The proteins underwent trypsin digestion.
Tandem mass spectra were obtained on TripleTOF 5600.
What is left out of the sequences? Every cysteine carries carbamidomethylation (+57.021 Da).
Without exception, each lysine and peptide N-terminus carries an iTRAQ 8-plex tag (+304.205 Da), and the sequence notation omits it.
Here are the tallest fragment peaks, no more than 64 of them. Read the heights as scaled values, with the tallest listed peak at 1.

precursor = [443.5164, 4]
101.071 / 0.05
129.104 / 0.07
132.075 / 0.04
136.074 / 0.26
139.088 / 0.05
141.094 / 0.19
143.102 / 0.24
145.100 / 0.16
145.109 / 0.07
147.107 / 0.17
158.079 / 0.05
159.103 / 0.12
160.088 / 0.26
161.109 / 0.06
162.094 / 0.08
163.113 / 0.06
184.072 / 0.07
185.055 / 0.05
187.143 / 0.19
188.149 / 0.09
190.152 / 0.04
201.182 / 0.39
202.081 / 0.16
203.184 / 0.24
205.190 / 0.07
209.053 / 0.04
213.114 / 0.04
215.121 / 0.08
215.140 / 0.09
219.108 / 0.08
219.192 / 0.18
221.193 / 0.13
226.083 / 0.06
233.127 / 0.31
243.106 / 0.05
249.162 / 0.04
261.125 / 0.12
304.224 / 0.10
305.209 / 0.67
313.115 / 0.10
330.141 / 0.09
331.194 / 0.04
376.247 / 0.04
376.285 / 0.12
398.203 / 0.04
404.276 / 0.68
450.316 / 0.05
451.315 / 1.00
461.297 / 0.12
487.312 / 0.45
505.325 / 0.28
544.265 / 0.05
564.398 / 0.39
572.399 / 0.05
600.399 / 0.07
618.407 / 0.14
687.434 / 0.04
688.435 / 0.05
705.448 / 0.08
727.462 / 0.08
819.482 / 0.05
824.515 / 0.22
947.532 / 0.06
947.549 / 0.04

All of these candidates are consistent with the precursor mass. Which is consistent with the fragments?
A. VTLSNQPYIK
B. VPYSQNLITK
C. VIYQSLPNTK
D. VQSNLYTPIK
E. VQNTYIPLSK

A

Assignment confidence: 0.99
Fragment assignments:
y1	451.315
b1	404.276
cleaved tag	305.209
b2-H2O	487.312
y2	564.398
b2	505.325
Imm-Y	136.074
y4	824.515
internal SN	202.081
b3	618.407
a1	376.285
internal SNQ	330.141
b4	705.448
y3	727.462
b3-H2O	600.399
internal SN-H2O	184.072
internal NQ	243.106
Imm-Q	101.071
b5	819.482
b6	947.549
b4-H2O	687.434